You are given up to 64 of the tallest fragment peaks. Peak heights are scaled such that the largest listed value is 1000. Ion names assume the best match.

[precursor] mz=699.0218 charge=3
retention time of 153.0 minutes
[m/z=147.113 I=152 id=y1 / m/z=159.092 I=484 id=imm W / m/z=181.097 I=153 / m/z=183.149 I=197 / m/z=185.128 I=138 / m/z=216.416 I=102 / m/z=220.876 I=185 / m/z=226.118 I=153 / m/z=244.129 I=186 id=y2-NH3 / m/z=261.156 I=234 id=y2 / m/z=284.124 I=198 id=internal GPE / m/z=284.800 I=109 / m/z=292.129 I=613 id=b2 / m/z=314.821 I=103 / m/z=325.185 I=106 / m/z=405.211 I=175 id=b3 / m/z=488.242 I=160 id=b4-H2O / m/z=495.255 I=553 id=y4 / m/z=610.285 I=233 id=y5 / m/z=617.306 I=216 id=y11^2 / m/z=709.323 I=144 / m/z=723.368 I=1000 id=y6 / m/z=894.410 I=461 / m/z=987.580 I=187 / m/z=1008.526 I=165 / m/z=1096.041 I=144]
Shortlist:
#1 YQITLWGPEGNILDYANK | 90%
Modifications: none | Mass error: +0.7 ppm | Share of listed intensity explained: 64% | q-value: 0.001 | From protein: Alpha-N-acetylglucosaminidase (Naglu, O88325) | Location: 642-659 | Protein's organism: Mus musculus

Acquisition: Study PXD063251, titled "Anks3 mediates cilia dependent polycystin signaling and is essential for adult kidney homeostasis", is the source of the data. Sample origin: Mus musculus. The sample: strain: Pkd1 flox/flox; Pax8rtTA; TetOCre; material: primary kidney cell culture; extract: anti-Anks3 immunoprecipitate, 75 kDa gel band. Proteolytic enzyme: trypsin. Instrument: Q Exactive Plus.